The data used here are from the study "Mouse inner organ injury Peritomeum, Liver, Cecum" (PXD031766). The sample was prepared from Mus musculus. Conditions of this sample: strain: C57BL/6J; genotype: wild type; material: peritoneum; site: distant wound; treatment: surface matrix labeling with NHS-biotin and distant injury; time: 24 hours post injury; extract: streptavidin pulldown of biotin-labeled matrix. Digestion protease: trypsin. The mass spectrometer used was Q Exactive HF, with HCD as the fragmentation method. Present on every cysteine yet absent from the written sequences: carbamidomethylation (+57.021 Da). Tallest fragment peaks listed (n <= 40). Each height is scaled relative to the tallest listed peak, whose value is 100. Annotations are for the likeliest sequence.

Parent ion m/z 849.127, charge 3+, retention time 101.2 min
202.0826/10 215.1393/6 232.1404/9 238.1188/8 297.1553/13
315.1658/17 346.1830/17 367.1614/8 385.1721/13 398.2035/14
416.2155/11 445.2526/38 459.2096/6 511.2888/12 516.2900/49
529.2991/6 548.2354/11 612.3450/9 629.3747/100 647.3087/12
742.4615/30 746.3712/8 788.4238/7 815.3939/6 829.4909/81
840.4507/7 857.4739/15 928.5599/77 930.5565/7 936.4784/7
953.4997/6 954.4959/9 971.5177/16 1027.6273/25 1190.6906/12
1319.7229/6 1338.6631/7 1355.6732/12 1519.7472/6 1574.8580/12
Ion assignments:
- y2+, 232.1404
- y3+, 346.1830
- y4+, 445.2526
- y5+, 516.2900
- y6+, 629.3747
- y7+, 742.4615
- y8+, 829.4909
- y9+, 928.5599
- y10+, 1027.6273
- y11+, 1190.6906
- y12+, 1319.7229
- y15+, 1574.8580
- b2+, 202.0826
- b3+, 315.1658
- b4+, 416.2155
- b5+, 529.2991
- b8+, 857.4739
- b9+, 971.5177
- b13+, 1355.6732
- b3-H2O+, 297.1553
- b4-H2O+, 398.2035
- b5-H2O+, 511.2888
- b8-NH3+, 840.4507
- b9-H2O+, 953.4997
- b9-NH3+, 954.4959
- b13-NH3+, 1338.6631
- internal IT, 215.1393
- internal PGTE, 385.1721
- internal PGTEY, 548.2354
- internal PGTEYV, 647.3087
Best candidate: NSITLTNLNPGTEYVVSIIAVNGR 99%
Modifications: none
Elemental formula: C111H185N31O37
Explained intensity: 90%
Organism: Mus musculus
Neutral mass: 2544.359 Da
Residues the ladder does not order: N1-S2, T6-L8, P10-T12, G23-R24